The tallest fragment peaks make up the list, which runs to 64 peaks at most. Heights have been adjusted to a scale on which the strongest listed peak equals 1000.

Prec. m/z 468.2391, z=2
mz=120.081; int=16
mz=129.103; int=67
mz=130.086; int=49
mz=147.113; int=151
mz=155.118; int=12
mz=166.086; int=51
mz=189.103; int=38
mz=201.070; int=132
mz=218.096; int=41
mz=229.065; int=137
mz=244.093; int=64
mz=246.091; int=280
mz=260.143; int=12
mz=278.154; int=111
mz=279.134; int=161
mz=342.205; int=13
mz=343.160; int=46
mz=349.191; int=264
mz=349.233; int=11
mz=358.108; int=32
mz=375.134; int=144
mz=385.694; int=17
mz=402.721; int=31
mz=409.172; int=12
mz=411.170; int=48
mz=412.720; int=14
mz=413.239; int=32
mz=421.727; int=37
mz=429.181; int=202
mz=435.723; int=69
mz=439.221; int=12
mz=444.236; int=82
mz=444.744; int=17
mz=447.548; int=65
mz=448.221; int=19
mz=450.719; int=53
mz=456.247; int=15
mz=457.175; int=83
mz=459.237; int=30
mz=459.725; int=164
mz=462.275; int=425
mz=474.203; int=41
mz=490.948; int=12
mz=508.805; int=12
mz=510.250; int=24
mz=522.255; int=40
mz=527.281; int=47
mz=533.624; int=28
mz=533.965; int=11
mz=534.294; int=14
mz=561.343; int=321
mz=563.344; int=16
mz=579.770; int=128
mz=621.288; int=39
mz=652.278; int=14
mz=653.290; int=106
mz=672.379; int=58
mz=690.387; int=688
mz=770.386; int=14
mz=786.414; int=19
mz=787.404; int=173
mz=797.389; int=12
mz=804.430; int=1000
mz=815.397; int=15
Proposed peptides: {"MNEVLAMK": "almost certain"}
Mods: none; Mass error: +2.2 ppm; Matched intensity: 74%; Bonds covered: 7 of 7; Protein match: Ankyrin repeat and MYND domain-containing protein 2 (ANKMY2, Q8IV38); Species: Homo sapiens; Order not shown by the fragments: none
Peak assignments: y7 804.43 | y6 690.39 | y4 462.28 | y5 561.34 | b2 246.09 | y3 349.19 | y7-NH3 787.40 | precursor-NH3²⁺ 459.73 | y1 147.11 | b3 375.13 | b2-NH3 229.07 | y2 278.15 | b4-NH3 457.18 | y1-H2O 129.10 | internal NE 244.09 | y6-H2O 672.38 | y1-NH3 130.09 | internal NEV 343.16 | a2 218.10 | b4 474.20 | b3-NH3 358.11 | internal EVLA 413.24 | y7²⁺ 402.72 | precursor-H2O²⁺ 459.24 | y7-H2O 786.41 | internal NEVL 456.25 | internal EVL 342.21 | y2-H2O 260.14

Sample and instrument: The sample comes from Homo sapiens. Fragment ions were generated by HCD.